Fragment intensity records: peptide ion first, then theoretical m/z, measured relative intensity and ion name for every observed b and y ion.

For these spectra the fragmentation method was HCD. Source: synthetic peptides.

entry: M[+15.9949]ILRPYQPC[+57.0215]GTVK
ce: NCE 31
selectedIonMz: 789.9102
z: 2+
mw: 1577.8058
147.113 [12] y1
246.181 [8] y2
261.127 [3] b2
347.229 [3] y3
374.211 [2] b3
404.250 [5] y4
459.747 [4] b7 2+
530.312 [5] b4
564.281 [1] y5
588.289 [2] b9 2+
603.308 [2] y10 2+
616.799 [2] b10 2+
659.850 [2] y11 2+
661.334 [19] y6
667.323 [3] b11 2+
716.392 [2] y12 2+
789.392 [100] y7
918.487 [25] b7
1049.508 [7] y9
1175.570 [3] b9
1205.609 [1] y10
1232.591 [2] b10
1318.694 [2] y11
1333.639 [4] b11
1432.708 [4] b12

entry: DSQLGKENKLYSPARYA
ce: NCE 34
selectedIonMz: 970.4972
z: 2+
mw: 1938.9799
203.066 [15] b2
331.125 [59] b3
409.219 [8] y3
444.209 [19] b4
480.257 [3] y4
501.230 [9] b5
557.299 [7] b10 2+
577.309 [73] y5
629.325 [3] b6
664.341 [89] y6
720.386 [12] y12 2+
748.896 [29] y13 2+
758.368 [24] b7
805.438 [32] y14 2+
827.405 [100] y7
844.442 [12] b15 2+
869.468 [6] y15 2+
872.411 [8] b8
912.984 [42] y16 2+
925.973 [8] b16 2+
940.489 [85] y8
1000.506 [8] b9
1068.584 [32] y9
1113.590 [6] b10
1182.627 [57] y10
1276.653 [5] b11
1311.669 [54] y11
1363.685 [4] b12
1439.764 [12] y12
1496.786 [28] y13

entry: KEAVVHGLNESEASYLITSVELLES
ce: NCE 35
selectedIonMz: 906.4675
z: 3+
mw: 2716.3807
106.050 [11] y1
235.092 [7] y2
329.182 [5] b3
348.177 [5] y3
428.250 [5] b4
539.288 [7] b10 2+
647.325 [9] b12 2+
664.378 [9] b6
682.844 [12] b13 2+
726.360 [26] b14 2+
807.892 [55] b15 2+
834.483 [6] b8
864.434 [100] b16 2+
920.976 [29] b17 2+
971.499 [11] b18 2+
1015.015 [6] b19 2+
1077.569 [6] b10
1129.071 [9] b21 2+